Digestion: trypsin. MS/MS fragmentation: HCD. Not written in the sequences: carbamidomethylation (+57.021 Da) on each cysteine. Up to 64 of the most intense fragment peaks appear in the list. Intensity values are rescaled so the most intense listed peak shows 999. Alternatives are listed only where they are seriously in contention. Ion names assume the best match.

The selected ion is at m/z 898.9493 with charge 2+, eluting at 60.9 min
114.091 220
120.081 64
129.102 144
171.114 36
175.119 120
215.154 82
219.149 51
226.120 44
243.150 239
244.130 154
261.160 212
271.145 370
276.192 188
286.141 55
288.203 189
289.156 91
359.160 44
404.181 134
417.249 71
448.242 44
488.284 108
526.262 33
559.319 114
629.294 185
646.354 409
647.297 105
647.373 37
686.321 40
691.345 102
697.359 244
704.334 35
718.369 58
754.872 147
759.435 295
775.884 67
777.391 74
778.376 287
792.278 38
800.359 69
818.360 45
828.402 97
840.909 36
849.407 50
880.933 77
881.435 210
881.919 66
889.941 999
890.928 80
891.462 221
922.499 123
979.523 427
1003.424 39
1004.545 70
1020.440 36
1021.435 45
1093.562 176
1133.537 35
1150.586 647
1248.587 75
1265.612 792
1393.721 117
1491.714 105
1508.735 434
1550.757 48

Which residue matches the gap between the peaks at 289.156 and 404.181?
gap=115.025; residue=aspartate (D); residue mass=115.027

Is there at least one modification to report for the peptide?
Yes, the peptide bears acetylation on the N-terminus.

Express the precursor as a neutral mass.
The expression (m/z − 1.00728) × 2 evaluates to 1795.884 Da.

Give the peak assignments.
y1 (175.119) | y2 (288.203) | y3 (417.249) | y4 (488.284) | y5 (559.319) | y6 (646.354) | y7 (759.435) | y8 (922.499) | y9 (979.523) | y10 (1093.562) | y11 (1150.586) | y12 (1265.612) | y13 (1393.721) | y13²⁺ (697.359) | y14 (1508.735) | y14²⁺ (754.872) | y15²⁺ (828.402) | b2 (289.156) | b3 (404.181) | b5 (647.297) | b6 (704.334) | b7 (818.360) | y12-NH3 (1248.587) | y14-NH3 (1491.714) | b2-H2O (271.145) | b5-H2O (629.294) | b6-H2O (686.321) | b7-H2O (800.359) | b9-H2O (1020.440) | b9-NH3 (1021.435) | b10-H2O (1133.537) | a1 (114.091) | a2 (261.160) | p-H2O²⁺ (889.941) | DK internal (244.130) | immonium F (120.081)

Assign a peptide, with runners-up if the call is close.
[Acetyl]-VFDKDGNGYISAAELR (confidence 90%)

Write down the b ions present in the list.
b2, b3, b5, b6 and b7.

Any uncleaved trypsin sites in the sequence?
1, namely after K4.

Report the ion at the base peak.
The ion observed at m/z 889.941 is p-H2O²⁺. It represents the whole peptide after loss of water.

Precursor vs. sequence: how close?
Calculation gives m/z 898.9443, hence an error of +5.5 ppm.